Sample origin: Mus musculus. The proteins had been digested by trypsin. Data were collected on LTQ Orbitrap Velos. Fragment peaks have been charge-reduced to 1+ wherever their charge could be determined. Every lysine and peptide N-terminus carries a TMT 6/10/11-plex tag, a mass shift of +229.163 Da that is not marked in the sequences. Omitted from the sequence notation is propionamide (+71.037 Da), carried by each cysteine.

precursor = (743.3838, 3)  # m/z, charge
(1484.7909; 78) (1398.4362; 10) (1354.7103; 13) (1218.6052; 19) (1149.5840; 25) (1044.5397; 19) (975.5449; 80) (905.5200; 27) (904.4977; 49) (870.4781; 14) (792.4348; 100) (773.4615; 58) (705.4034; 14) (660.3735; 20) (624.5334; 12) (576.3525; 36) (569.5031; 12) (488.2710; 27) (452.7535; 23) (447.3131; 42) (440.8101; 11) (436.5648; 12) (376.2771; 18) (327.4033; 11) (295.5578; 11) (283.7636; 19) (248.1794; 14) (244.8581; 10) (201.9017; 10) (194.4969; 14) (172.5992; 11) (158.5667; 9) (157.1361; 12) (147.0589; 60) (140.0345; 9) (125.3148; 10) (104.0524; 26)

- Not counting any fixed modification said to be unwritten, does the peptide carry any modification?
  No, there is none to report.

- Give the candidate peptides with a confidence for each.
  TLESIMACCLSEEAK - 0.99

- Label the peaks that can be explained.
  376.2771 is y1 | 447.3131 is y2 | 576.3525 is y3 | 705.4034 is y4 | 792.4348 is y5 | 905.5200 is y6 | 660.3735 is b4 | 773.4615 is b5 | 904.4977 is b6 | 975.5449 is b7 | 1149.5840 is b8 | 104.0524 is immonium M

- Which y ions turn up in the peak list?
  y1, y2, y3, y4, y5 and y6.

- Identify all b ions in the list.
  b4, b5, b6, b7 and b8.